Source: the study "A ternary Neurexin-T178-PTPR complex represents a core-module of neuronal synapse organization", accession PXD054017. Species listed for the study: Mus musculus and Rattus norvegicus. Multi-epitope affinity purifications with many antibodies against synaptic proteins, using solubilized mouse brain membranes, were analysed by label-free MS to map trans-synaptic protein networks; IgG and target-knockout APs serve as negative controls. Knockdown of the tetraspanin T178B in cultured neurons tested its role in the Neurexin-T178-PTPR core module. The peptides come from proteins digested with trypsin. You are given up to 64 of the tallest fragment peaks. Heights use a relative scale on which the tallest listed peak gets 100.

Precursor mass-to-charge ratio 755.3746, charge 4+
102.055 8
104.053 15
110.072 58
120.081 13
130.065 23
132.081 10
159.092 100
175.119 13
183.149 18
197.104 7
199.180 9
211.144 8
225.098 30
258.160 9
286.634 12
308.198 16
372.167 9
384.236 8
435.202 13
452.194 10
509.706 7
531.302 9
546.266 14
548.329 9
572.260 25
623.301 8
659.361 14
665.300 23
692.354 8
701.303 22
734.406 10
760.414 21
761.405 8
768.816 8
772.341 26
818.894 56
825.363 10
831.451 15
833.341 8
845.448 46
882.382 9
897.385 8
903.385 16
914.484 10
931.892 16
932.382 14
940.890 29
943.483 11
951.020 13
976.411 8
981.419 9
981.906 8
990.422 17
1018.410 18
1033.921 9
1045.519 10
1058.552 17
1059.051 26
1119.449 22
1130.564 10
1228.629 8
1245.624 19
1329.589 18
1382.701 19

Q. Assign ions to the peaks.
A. 175.119 is y1, 435.202 is y3, 572.260 is y4, 286.634 is y4(2+), 701.303 is y5, 772.341 is y6, 903.385 is y7, 452.194 is y7(2+), 1018.410 is y8, 509.706 is y8(2+), 1119.449 is y9, 1329.589 is y11, 665.300 is y11(2+), 818.894 is y14(2+), 546.266 is y14(3+), 384.236 is b3, 531.302 is b4, 659.361 is b5, 760.414 is b6, 914.484 is b8, 1045.519 is b9, 1382.701 is b12, 845.448 is b15(2+), 1058.552 is b19(2+), 183.149 is PI-28 internal, 197.104 is SH-28 internal, 211.144 is PI internal, 225.098 is SH internal, 308.198 is PPI internal, 623.301 is PGMLSH internal, 102.055 is imm. E, 104.053 is imm. M, 110.072 is imm. H, 120.081 is imm. F, 1059.051 is b19(2+) iso1

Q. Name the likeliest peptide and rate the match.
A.
* RINFQTPGMLSHPPIPITDMAEHMER, 0.99